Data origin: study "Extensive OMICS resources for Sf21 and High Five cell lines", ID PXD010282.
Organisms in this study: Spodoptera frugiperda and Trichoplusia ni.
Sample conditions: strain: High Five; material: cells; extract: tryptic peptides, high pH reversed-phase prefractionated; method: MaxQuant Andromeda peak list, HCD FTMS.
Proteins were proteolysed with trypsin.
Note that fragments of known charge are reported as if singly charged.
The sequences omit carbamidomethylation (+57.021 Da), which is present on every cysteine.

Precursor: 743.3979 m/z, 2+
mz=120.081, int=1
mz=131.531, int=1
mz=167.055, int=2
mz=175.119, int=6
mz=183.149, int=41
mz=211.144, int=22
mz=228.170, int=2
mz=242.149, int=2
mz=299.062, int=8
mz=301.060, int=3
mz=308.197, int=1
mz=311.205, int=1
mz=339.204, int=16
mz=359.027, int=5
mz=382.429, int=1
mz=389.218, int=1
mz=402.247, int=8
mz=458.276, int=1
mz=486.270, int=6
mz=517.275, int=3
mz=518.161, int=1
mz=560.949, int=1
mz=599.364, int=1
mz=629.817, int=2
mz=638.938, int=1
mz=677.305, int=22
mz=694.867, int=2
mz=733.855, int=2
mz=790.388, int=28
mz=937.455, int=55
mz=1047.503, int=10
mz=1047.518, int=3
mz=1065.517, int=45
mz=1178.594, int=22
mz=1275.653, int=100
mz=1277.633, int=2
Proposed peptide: PLPLQFICDNIR
Estimated probability: 99%
Chemical formula: C67H108N18O18S; Theoretical neutral mass: 1484.7810 Da; Precursor mass error: +0.2 ppm; Explained intensity: 92%; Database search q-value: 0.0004; Protein match: rRNA methyltransferase 3, mitochondrial (LOC113504466, A0A7E5WP72); Location: 234-245; Neutral mass: 1484.781 Da; Stretches of unproven order: N10-I11
Ion assignments: 175.119 (y1 +R), 402.247 (y3 +NI), 517.275 (y4 +D), 677.305 (y5 +C), 790.388 (y6 +I), 937.455 (y7 +F), 1065.517 (y8 +Q), 1178.594 (y9 +L), 1275.653 (y10 +P), 694.867 (y11 2+ +L), 211.144 (b2 +PL), 308.197 (b3 +P), 1047.503 (y8-H2O), 629.817 (y10-NH3 2+), 183.149 (a2), 242.149 (internal LQ), 339.204 (internal PLQ), 389.218 (internal LQF), 486.270 (internal PLQF), 120.081 (imm F)